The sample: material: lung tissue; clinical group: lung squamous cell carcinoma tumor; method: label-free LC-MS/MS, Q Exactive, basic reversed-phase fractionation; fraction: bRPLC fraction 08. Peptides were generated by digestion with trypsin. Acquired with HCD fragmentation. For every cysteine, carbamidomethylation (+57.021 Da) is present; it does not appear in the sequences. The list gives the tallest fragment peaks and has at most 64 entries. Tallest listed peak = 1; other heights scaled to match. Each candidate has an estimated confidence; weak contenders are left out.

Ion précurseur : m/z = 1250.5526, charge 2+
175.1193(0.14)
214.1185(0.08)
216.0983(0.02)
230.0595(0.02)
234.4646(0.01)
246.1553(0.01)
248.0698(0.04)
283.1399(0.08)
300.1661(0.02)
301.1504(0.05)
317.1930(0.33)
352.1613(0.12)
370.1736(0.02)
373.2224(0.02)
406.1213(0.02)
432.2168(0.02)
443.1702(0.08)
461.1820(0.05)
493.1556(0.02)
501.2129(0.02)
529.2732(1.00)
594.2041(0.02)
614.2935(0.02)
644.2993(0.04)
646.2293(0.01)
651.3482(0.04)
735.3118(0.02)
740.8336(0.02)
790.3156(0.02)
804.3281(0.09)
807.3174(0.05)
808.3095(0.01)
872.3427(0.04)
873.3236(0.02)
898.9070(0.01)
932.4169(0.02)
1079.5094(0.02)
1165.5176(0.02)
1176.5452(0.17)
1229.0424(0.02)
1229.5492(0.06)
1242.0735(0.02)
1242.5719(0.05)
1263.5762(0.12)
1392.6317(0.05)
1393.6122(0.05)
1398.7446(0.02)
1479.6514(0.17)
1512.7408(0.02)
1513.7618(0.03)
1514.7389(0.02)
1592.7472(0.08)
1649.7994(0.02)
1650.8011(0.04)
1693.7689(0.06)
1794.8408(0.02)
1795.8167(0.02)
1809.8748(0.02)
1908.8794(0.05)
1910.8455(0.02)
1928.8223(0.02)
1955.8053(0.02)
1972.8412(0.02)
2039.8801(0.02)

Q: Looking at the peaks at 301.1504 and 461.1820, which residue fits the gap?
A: It works out to 160.0316, which fits cysteine (C) with carbamidomethylation (residue mass 160.0306).

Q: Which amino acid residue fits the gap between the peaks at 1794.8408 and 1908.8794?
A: Observed difference: 114.0386. Matching residue: asparagine (N). Residue mass: 114.0429.

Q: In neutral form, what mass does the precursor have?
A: 2499.091 Da, from (m/z − 1.00728) × 2.

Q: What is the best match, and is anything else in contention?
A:
* [Carbamyl]-GISCMNTTLSESPFKCDPDAAR [confident]

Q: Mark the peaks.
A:
175.1193: y1
246.1553: y2
317.1930: y3
432.2168: y4
529.2732: y5
644.2993: y6
804.3281: y7
932.4169: y8
1079.5094: y9
1176.5452: y10
1263.5762: y11
1392.6317: y12
1479.6514: y13
1592.7472: y14
1693.7689: y15
1794.8408: y16
1908.8794: y17
214.1185: b2
301.1504: b3
461.1820: b4
807.3174: b7
300.1661: y3-NH3
283.1399: b3-H2O
443.1702: b4-H2O
216.0983: NT internal
230.0595: SC-H2O internal
248.0698: SC internal
373.2224: PFK internal
406.1213: CMN internal
493.1556: SCMN internal
501.2129: KCDP internal

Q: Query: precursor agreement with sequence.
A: Calculated m/z 1250.5487 implies an error of +3.1 ppm.

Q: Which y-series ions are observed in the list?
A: y1, y2, y3, y4, y5, y6, y7, y8, y9, y10, y11, y12, y13, y14, y15, y16 and y17.

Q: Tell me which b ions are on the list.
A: b2, b3, b4 and b7.